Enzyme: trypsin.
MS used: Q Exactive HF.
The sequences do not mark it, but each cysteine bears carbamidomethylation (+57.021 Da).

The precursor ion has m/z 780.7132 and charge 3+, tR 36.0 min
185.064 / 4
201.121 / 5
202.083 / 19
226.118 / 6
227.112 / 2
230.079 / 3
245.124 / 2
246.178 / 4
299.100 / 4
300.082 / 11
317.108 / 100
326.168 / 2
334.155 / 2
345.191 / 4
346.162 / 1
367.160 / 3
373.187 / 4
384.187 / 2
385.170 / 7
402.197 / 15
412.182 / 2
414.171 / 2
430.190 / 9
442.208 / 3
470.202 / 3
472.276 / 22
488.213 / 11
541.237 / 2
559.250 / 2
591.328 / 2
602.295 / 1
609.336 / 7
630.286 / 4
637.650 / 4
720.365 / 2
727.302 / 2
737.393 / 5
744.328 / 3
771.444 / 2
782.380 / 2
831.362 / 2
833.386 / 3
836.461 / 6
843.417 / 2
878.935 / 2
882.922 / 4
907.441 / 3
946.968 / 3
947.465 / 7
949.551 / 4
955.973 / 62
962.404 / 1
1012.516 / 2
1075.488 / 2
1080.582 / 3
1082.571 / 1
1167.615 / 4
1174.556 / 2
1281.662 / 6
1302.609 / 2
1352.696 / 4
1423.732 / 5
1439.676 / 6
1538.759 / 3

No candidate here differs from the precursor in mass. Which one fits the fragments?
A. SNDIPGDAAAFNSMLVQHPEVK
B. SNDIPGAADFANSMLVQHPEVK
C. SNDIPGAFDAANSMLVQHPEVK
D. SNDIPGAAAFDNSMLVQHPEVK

The answer is C, SNDIPGAFDAANSMLVQHPEVK. The counts of b and y ions that match are 16 for A, 18 for B, 20 for C and 17 for D.

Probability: 0.99
Fragment annotation: 246.178 = y2; 472.276 = y4; 609.336 = y5; 737.393 = y6; 836.461 = y7; 949.551 = y8; 1080.582 = y9; 1167.615 = y10; 1281.662 = y11; 1352.696 = y12; 1423.732 = y13; 1538.759 = y14; 843.417 = y15^2+; 878.935 = y16^2+; 907.441 = y17^2+; 955.973 = y18^2+; 1012.516 = y19^2+; 202.083 = b2; 317.108 = b3; 430.190 = b4; 591.328 = y5-18; 720.365 = y6-17; 946.968 = y18-18^2+; 947.465 = y18-17^2+; 299.100 = b3-18; 300.082 = b3-17; 412.182 = b4-18; 402.197 = a4; 226.118 = internal PGA; 326.168 = internal DIP; 373.187 = internal PGAF; 488.213 = internal PGAFD; 559.250 = internal PGAFDA